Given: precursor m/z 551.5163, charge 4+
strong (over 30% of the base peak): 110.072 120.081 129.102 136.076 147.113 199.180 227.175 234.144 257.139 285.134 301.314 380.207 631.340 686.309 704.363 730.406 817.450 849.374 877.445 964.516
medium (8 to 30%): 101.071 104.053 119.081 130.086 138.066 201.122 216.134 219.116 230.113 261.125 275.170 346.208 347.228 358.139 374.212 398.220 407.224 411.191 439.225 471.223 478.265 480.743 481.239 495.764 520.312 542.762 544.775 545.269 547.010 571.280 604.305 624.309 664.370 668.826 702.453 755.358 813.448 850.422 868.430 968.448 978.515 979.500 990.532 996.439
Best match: DIREGDYFTQQGEFRVDK
Assignment confidence: probable
Molecular formula: C96H143N27O33; Error: +0.9 ppm; Explained intensity: 32%; Bond coverage: 6 of 17; Organism: Mus musculus
Labelled peaks:
mz,ion
101.071,imm. Q
120.081,imm. F
129.102,y1-H2O
130.086,y1-NH3
136.076,imm. Y
147.113,y1
201.122,a2
480.743,y8-H2O²⁺
481.239,y8-NH3²⁺
544.775,y9-H2O²⁺
545.269,y9-NH3²⁺
547.010,p-H2O⁴⁺
571.280,b5
604.305,y10²⁺
664.370,y5
668.826,y11-H2O²⁺
686.309,b6
849.374,b7
968.448,a8
996.439,b8
Further peaks fit a co-eluting peptide: HFLPEMLSK/2 at m/z 551.29, with y2 234.144, b2 285.134, y3 347.228, b3 398.220, y4 478.265, b5 624.309, y6 704.363, y7 817.450, y8 964.516

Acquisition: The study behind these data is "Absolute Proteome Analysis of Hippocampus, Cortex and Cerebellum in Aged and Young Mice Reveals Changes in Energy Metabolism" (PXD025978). Sample from Mus musculus. Conditions of this sample: strain: C57BL/10J; extract: SDS lysate, MED FASP LysC and trypsin digest. Protease for the digest: trypsin. These are HCD spectra acquired on Q Exactive HF.